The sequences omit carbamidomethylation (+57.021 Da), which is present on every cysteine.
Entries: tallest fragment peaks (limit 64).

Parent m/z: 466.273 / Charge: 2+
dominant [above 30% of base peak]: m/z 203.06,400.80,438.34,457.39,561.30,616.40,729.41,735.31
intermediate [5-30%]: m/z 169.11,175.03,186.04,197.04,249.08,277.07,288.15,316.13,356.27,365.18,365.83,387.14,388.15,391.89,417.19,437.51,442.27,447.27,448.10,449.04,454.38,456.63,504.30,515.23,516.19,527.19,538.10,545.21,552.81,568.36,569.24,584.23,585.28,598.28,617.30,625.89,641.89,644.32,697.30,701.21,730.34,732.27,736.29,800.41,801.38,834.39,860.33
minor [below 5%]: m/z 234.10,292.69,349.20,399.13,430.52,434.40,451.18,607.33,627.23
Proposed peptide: MALTQVRL (high)
Chemical formula: C40H74N12O11S
Backbone bonds with an ion: 5 of 7
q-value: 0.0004
Fragment annotation:
175.03: a2
203.06: b2
288.15: y2 or a3
316.13: b3
365.18: y6^2
387.14: y3
388.15: y3 isotope
399.13: b4-H2O
400.80: y7^2 or b7^2
417.19: b4
457.39: prec-H2O^2
515.23: y4
516.19: y4 isotope
527.19: b5-H2O
545.21: b5
598.28: y5-H2O
616.40: y5
617.30: y5 isotope
627.23: b6-NH3
644.32: b6
729.41: y6
730.34: y6 isotope
800.41: y7 or b7

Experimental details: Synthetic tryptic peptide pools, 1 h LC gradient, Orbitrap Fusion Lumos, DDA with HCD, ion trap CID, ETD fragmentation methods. Experimental condition: run type: standard; material: synthetic tryptic peptide pool. Fragmentation mode: CID. Fragment masses are of low resolution, good to about 0.5 m/z. No biological sample was used; the peptides were synthesised.